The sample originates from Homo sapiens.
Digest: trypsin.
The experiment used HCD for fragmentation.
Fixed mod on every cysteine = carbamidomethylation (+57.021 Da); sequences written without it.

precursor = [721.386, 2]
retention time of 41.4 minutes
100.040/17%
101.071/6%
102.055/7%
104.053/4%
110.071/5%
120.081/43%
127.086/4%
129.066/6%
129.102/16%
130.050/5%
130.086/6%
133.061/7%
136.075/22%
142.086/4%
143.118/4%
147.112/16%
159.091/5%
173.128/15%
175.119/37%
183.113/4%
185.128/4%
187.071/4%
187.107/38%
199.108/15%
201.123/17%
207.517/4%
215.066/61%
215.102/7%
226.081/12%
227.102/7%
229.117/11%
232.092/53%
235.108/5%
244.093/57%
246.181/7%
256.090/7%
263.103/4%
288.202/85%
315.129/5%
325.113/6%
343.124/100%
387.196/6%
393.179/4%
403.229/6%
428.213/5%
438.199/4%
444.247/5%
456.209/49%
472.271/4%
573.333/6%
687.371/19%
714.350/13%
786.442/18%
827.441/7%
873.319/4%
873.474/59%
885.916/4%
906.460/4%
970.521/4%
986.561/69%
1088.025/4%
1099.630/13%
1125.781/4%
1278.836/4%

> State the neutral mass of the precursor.
The neutral mass is 1440.757 Da, from (m/z − 1.00728) × 2.

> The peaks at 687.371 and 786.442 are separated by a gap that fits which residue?
Peak-to-peak difference 99.071; matches valine (V), residue mass 99.068.

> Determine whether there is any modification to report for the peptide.
Yes, the following: acetylation on the N-terminus.

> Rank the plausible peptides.
1) (ac)-GDQILSVNGIDLR, probability 99%

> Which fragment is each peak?
175.119 (y1+), 288.202 (y2+), 403.229 (y3+), 573.333 (y5+), 687.371 (y6+), 786.442 (y7+), 873.474 (y8+), 986.561 (y9+), 1099.630 (y10+), 100.040 (b1+), 215.066 (b2+), 343.124 (b3+), 456.209 (b4+), 325.113 (b3-H2O+), 438.199 (b4-H2O+), 187.071 (a2+), 315.129 (a3+), 428.213 (a4+), 173.128 (internal LS-CO), 183.113 (internal LS-H2O), 187.107 (internal SV), 201.123 (internal LS), 229.117 (internal ID), 244.093 (internal DQ), 101.071 (immonium Q)

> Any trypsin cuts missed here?
Missed cleavages: none.

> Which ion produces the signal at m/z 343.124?
The annotation at m/z 343.124 is b3+, which stands for the first 3 residues (GDQ), charge 1+.